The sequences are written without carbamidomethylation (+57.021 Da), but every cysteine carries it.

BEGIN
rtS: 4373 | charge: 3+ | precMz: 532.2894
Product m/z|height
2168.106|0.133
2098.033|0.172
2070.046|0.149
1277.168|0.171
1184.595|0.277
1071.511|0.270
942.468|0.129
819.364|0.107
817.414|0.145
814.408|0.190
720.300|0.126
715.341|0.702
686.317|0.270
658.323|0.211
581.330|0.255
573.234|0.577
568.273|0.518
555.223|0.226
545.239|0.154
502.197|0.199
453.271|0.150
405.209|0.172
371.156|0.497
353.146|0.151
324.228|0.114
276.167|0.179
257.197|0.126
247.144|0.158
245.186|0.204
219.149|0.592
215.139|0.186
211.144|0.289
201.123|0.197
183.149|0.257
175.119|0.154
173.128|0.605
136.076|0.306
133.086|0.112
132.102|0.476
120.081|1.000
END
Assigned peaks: y1 = 175.119 | y2 = 276.167 | y3 = 405.209 | y4 = 568.273 | y5 = 715.341 | y6 = 814.408 | y7 = 942.468 | y8 = 1071.511 | y9 = 1184.595 | b2 = 201.123 | a2 = 173.128 | int. PL-CO = 183.149 | int. PL = 211.144 | int. VF-CO = 219.149 | int. VF = 247.144 | int. PLI = 324.228 | int. PLIE = 453.271 | int. PLIEQ = 581.330 | imm(F) = 120.081 | imm(Y) = 136.076
Likeliest peptide: TVPLIEQVFYETR
Conf.: 99%
Lower-ranked matches: none close
Theoretical neutral mass: 1593.8403 Da
Mass error: +3.8 ppm
Explained intensity: 60%
Backbone bonds with an ion: 10 of 12
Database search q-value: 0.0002
Observed mass: 1593.846 Da
Peptide ends: one end was not made by the enzyme
Residues the ladder does not order: T1-V2, P3-L4

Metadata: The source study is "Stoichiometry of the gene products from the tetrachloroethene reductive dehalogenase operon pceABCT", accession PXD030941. Protein cleavage by trypsin. MS/MS acquired on Orbitrap Exploris 480.